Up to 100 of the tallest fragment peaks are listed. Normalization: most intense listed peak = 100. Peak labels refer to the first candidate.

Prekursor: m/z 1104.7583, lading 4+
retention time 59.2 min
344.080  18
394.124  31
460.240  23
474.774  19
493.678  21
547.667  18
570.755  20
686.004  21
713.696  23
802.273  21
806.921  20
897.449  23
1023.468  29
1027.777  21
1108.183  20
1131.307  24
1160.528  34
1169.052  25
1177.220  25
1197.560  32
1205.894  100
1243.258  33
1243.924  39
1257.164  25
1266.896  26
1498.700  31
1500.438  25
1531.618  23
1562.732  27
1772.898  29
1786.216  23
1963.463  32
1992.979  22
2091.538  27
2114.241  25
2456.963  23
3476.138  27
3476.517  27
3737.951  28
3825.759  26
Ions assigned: 394.12 [b3], 1023.47 [y8], 1160.53 [y9], 1169.05 [y19++], 1197.56 [y20++], 1205.89 [y31+++], 1498.70 [y25-NH3++], 1562.73 [y26-NH3++]
Peptide: YDDFFLSSTQAQQSYLQGFSHN(deam)ILETSFHSEFEEINR
Estimated probability: 30%
Runners-up: YDDFFLSSTQAQQSYLQGFSHNILETSFHSEFEEINR selected as M+1 (confidence 25%)
Either deamidation, or the instrument picked a heavier isotope.
Neutral mass: 4415.004 Da

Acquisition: This sample is of Glycine max origin. Recorded for this sample: material: seed (soy ingredient); extract: Tris-HCl urea DTT PVPP buffer, tryptic digest. Proteins were subjected to digestion with trypsin. Acquisition details: instrument Q Exactive, fragmentation HCD.